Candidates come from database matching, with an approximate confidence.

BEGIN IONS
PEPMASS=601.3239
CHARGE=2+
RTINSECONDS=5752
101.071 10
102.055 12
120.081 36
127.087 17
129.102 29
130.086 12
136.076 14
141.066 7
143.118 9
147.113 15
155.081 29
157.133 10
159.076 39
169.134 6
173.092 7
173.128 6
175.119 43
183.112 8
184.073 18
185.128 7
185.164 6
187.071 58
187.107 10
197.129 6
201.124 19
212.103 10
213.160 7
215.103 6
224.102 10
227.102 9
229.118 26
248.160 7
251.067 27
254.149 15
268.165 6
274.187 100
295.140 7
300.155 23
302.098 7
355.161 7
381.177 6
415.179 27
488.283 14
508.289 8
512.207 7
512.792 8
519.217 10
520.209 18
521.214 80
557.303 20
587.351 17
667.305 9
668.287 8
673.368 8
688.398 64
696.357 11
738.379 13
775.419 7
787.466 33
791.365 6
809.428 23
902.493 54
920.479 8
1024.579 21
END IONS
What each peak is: y1 +R at 175.119 | y2 +V at 274.187 | y4 +VD at 488.283 | y5 +V at 587.351 | y6 +T at 688.398 | y7 +V at 787.466 | y8 +D at 902.493 | y9++ +L at 508.289 | b2 +DA at 187.071 | b3 +L at 300.155 | b4 +D at 415.179 | b7-H2O at 696.357 | a2 at 159.076 | internal AL-CO at 157.133 | internal VT-CO at 173.128 | internal VT-H2O at 183.112 | internal AL at 185.128 | internal DV-CO at 187.107 | internal VT at 201.124 | internal DV at 215.103 | internal LD at 229.118
Assignment: DALDVTVVDVR (99%)
PTMs: none
Molecular formula: C51H88N14O19
Monoisotopic mass: 1200.6350 Da
Cleavages seen: 8 of 10
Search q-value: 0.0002
Organism: Chlorella vulgaris
Neutral mass: 1200.633 Da
Order not fixed by the main ion series: D1-A2, V8-D9

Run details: Biological source: Chlorella vulgaris. Experimental condition: material: whole cells; treatment: spark discharge; extract: pellet; time: directly processed. Cleaved with trypsin. Note that the data were acquired on Q Exactive with HCD fragmentation.